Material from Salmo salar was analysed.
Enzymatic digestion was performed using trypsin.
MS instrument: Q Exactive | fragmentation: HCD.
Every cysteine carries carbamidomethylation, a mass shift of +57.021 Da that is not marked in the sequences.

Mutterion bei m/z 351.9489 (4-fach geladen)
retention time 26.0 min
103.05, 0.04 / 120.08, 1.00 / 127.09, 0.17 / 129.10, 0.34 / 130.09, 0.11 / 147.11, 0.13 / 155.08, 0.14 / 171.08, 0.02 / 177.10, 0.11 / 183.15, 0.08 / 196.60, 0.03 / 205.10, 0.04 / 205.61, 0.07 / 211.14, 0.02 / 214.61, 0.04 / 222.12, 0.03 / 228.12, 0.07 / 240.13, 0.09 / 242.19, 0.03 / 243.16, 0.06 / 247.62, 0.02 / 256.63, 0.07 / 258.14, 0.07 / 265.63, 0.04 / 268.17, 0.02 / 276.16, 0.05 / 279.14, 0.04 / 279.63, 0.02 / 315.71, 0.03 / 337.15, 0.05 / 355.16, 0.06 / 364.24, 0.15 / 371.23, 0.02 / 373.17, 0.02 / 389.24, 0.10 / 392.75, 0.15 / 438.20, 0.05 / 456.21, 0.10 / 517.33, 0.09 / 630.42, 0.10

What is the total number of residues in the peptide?
The peptide is 12 residues long.

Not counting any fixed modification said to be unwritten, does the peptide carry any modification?
No, nothing to report.

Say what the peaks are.
147.11 (y1 +K), 276.16 (y2 +E), 389.24 (y3 +L), 517.33 (y4 +K), 630.42 (y5 +L), 315.71 (y5++), 364.24 (y6++ +P), 243.16 (y6+++), 392.75 (y7++ +G), 258.14 (b2 +EK), 373.17 (b3 +D), 129.10 (y1-H2O), 130.09 (y1-NH3), 371.23 (y3-H2O), 240.13 (b2-H2O), 355.16 (b3-H2O), 456.21 (b4-H2O), 127.09 (int GP-CO), 155.08 (int GP), 177.10 (int FG-CO), 183.15 (int PL-CO), 205.10 (int FG), 211.14 (int PL), 242.19 (int LK), 268.17 (int GPL), 120.08 (imm F)

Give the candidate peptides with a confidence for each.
{"EKDTFGPLKLEK": "99%"}